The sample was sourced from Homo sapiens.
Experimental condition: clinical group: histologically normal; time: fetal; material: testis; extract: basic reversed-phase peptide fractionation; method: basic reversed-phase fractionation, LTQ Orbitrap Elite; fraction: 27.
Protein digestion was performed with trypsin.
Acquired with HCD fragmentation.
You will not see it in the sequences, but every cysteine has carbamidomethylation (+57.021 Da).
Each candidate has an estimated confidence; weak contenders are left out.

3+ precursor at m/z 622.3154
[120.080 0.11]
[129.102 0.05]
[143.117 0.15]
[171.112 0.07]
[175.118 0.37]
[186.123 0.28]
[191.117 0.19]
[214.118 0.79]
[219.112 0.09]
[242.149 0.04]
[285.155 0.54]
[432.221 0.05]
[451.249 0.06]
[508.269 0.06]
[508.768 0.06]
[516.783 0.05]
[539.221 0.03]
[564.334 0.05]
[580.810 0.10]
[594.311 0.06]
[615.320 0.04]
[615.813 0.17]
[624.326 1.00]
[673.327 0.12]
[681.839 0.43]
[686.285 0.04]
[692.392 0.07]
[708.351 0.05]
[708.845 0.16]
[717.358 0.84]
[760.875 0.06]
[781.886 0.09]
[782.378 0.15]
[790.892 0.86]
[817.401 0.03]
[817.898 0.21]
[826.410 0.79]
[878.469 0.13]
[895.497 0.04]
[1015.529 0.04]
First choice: [Carbamyl]-GIAFADSGAHWQLHRR - 0.99
Mods: carbamylation on the N-terminus
Mass error: +0.1 ppm
Share of listed intensity explained: 95%
Source protein: Steroid 17-alpha-hydroxylase/17,20 lyase (CYP17A1, P05093)
Species: Homo sapiens
Observed mass: 1863.924 Da
Ion assignments: Imm-F 120.080; y1 175.118; a2 186.123; internal AF-28 191.117; b2 214.118; internal AF 219.112; internal QL 242.149; b3 285.155; b4 432.221; y3-17 451.249; y7-17^2 508.269; y7-17^2 13C 508.768; y7^2 516.783; y4-17 564.334; y9^2 580.810; y10-18^2 615.320; y10-17^2 615.813; y10^2 624.326; y11-17^2 673.327; y11^2 681.839; y5-17 692.392; y12-18^2 708.351; y12-17^2 708.845; y12^2 717.358; y13-18^2 781.886; y13-17^2 782.378; y13^2 790.892; y14-18^2 817.401; y14-17^2 817.898; y14^2 826.410; y6-17 878.469; y6 895.497; y7-17 1015.529